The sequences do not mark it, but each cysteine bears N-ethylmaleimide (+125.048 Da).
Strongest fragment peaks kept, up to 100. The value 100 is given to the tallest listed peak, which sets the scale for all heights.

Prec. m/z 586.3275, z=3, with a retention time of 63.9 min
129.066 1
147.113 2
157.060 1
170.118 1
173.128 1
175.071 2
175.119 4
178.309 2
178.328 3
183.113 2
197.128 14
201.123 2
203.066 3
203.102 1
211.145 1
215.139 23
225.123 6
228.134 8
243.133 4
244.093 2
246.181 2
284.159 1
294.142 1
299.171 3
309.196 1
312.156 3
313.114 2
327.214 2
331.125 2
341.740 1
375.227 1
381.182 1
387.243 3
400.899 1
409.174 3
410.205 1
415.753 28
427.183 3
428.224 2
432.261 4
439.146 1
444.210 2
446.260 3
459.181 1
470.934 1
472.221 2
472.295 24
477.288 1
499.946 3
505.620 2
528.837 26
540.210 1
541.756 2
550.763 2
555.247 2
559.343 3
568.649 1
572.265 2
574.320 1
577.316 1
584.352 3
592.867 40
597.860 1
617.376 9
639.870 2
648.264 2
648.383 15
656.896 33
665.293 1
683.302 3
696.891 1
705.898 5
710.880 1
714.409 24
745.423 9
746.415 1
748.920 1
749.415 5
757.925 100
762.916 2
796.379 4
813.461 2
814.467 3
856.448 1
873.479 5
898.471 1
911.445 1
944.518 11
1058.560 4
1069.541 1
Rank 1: ELSDQQLLGRPVFVR
Est. probability: 99%
Lower-ranked matches: none close
Modified residues: none | Theoretical neutral mass: 1755.9632 Da | Mass error: -1.4 ppm | Matched intensity: 78% | Cleavages seen: 11 of 14 | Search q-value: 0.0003 | Measured neutral mass: 1755.961 Da
Ion assignments:
173.13 int. LS-CO
175.07 int. SD-CO
175.12 y_1+
183.11 int. LS-H2O
197.13 int. PV
201.12 int. LS
203.07 int. SD
215.14 a_2+
225.12 b_2-H2O+
243.13 b_2+
244.09 int. DQ
312.16 b_3-H2O+
313.11 int. SDQ-H2O
327.21 int. LGR
331.13 int. SDQ
387.24 y_6++
415.75 y_7++
427.18 b_4-H2O+
444.21 int. LSDQ
459.18 int. SDQQ
472.30 y_8++
505.62 y_13+++
528.84 y_9++
555.25 b_5-H2O+
584.35 y_10-NH3++
592.87 y_10++
617.38 y_5+
648.38 y_11-NH3++
656.90 y_11++
683.30 b_6-H2O+
705.90 y_12-NH3++
714.41 y_12++
748.92 y_13-H2O++
749.42 y_13-NH3++
757.93 y_13++
796.38 b_7-H2O+
814.47 y_14++

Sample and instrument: The study's record names Yarrowia lipolytica and Rhodotorula toruloides. Proteins were digested with trypsin. Fragmentation = HCD.